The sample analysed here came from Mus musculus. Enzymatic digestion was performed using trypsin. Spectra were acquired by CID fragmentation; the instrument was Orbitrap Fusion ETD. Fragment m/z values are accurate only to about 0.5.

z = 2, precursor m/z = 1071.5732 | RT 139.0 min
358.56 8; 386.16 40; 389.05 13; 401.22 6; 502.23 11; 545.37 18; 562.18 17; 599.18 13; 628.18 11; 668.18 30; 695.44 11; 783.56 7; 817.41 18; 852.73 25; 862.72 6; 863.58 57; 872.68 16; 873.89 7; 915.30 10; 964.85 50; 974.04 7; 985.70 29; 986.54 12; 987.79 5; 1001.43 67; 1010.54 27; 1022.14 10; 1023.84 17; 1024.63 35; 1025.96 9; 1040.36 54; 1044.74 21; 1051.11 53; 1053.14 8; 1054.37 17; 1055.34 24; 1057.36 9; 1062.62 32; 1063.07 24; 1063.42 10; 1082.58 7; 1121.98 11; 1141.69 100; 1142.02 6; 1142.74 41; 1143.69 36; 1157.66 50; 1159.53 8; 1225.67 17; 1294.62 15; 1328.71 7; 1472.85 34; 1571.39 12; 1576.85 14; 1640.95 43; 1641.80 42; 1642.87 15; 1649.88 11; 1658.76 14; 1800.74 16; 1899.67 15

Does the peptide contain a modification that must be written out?
Modified: yes (oxidation on M3 and oxidation on M8).

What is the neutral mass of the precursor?
It is 2141.132 Da, since (m/z − 1.00728) × 2 gives that value.

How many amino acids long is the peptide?
20 residues in total.

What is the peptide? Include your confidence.
IGM(ox)AIPAM(ox)AIPPVIMNTLEK, 0.90; or IGM(ox)AIPAMAIPPVIM(ox)NTLEK, 0.05
The peaks do not settle the modification site.

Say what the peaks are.
y9 1044.74 | y10 1141.69 | y11^2 628.18 | y13 1472.85 | y15 1640.95 | b5 502.23 | b8 817.41 | b10 1001.43 | b13 1294.62 | p-H2O^2 1062.62 | y15+i 1641.80

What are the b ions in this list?
b5, b8, b10 and b13.

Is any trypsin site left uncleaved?
Zero.

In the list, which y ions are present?
y9, y10, y11, y13 and y15.